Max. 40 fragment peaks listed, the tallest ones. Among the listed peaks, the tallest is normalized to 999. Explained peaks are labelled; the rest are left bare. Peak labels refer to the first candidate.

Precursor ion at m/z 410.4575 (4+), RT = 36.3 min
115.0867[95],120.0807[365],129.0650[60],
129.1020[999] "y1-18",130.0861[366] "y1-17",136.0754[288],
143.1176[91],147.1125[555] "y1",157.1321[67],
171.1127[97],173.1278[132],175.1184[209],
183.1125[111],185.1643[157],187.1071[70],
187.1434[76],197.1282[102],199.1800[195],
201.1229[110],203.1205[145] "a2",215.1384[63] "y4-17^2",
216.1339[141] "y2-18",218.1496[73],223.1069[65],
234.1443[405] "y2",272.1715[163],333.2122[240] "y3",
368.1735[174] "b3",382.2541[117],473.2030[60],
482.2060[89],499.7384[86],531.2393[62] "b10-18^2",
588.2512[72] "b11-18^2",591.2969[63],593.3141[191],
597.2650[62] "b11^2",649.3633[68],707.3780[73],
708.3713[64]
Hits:
#1 MVHMAPHTSSNIVSK: 0.90
PTMs: none | Calculated mass: 1637.8018 Da | Backbone bonds with an ion: 5 of 14 | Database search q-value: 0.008 | Measured neutral mass: 1637.801 Da

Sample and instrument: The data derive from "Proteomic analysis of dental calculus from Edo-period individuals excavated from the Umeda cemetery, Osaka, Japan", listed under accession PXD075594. Sample conditions: organism: Homo sapiens; material: dental calculus (archaeological). Digestion was done with trypsin. Fragmentation: HCD; instrument: Q Exactive Plus.